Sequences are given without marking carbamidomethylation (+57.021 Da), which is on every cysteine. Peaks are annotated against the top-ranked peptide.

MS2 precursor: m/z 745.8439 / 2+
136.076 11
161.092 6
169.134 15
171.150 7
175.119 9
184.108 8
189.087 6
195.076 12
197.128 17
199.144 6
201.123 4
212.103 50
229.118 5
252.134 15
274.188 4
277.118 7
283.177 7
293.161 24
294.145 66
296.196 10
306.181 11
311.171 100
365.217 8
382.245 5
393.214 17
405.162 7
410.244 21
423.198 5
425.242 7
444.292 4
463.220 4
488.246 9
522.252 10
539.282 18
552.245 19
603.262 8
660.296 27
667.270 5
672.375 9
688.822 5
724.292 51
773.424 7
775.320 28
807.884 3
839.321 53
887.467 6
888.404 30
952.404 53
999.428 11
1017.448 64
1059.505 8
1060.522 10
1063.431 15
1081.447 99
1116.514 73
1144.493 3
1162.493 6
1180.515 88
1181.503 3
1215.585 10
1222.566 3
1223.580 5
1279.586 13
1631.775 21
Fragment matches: {"175.119": "y(1)", "423.198": "y(3)", "552.245": "y(4)", "667.270": "y(5)", "724.292": "y(6)", "839.321": "y(7)", "952.404": "y(8)", "1081.447": "y(9)", "1180.515": "y(10)", "1279.586": "y(11)", "688.822": "y(12)²⁺", "212.103": "b(2)", "311.171": "b(3)", "410.244": "b(4)", "539.282": "b(5)", "488.246": "y(4)-CH4SO", "660.296": "y(6)-CH4SO", "775.320": "y(7)-CH4SO", "888.404": "y(8)-CH4SO", "1017.448": "y(9)-CH4SO", "1063.431": "y(9)-H2O", "1116.514": "y(10)-CH4SO", "1215.585": "y(11)-CH4SO", "195.076": "b(2)-NH3", "293.161": "b(3)-H2O", "294.145": "b(3)-NH3", "393.214": "b(4)-NH3", "522.252": "b(5)-NH3", "184.108": "a(2)", "283.177": "a(3)", "382.245": "a(4)", "169.134": "int(PV-CO)", "171.150": "int(VV-CO)", "197.128": "int(PV)", "199.144": "int(VV)", "201.123": "int(VE-CO)", "229.118": "int(VE)", "296.196": "int(PVV)", "425.242": "int(PVVE)"}
Ranking:
* NPVVELDGDEM[+15.9949]TR, probability 0.99
Chemical formula: C60H99N17O25S | Theoretical neutral mass: 1489.6719 Da | Precursor mass error: +0.9 ppm | Matched intensity: 85% | Taxon: Sordaria macrospora | Observed mass: 1489.673 Da | Order not fixed by the main ion series: M11-T12

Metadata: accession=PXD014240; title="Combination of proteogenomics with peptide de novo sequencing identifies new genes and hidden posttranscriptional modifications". Organism: Sordaria macrospora. Proteolysis was carried out with trypsin.